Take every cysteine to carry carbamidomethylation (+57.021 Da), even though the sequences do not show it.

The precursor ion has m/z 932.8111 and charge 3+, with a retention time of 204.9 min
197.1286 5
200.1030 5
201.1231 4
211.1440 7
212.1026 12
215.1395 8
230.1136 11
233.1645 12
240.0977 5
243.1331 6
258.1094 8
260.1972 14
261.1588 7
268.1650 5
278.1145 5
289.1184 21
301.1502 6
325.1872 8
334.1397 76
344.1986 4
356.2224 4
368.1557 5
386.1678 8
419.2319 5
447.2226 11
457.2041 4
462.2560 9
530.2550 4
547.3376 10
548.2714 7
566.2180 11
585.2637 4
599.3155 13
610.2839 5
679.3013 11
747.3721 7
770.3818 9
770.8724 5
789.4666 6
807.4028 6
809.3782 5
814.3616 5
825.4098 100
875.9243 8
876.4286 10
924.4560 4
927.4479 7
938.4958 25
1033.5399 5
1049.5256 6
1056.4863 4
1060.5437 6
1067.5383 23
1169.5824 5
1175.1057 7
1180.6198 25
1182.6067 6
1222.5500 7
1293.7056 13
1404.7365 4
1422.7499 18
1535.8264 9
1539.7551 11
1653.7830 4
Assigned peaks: 197.1286 -> internal IT-H2O, 200.1030 -> internal QA, 211.1440 -> internal IP, 212.1026 -> internal TQ-H2O, 215.1395 -> internal IT, 230.1136 -> internal TQ, 233.1645 -> internal FI-CO, 240.0977 -> internal QE-H2O, 243.1331 -> internal IE, 258.1094 -> internal QE, 260.1972 -> y2, 261.1588 -> internal FI, 301.1502 -> internal TQA, 334.1397 -> b3, 368.1557 -> internal QEQ-H2O, 386.1678 -> internal QEQ, 419.2319 -> a4, 447.2226 -> b4, 457.2041 -> internal QAQE, 462.2560 -> y4, 548.2714 -> b5, 566.2180 -> internal PEHSD, 599.3155 -> y5, 679.3013 -> internal PEHSDI, 747.3721 -> b7, 807.4028 -> y7-H2O, 825.4098 -> y7, 938.4958 -> y8, 1049.5256 -> y9-H2O, 1060.5437 -> y18^2+, 1067.5383 -> y9, 1175.1057 -> y20^2+, 1180.6198 -> y10, 1293.7056 -> y11, 1404.7365 -> y12-H2O, 1422.7499 -> y12, 1535.8264 -> y13
First choice: DAFITQAQEQQIELLEIPEHSDIK with an M+1 precursor (confidence 90%)
Modifications: none; Intensity explained: 74%; Species: Homo sapiens; Observed mass: 2795.411 Da (M+1 peak)

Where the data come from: Derived from Homo sapiens. Recorded for this sample: material: cell line; strain: OVSAHO. Protease used: trypsin. Fragmentation technique: HCD.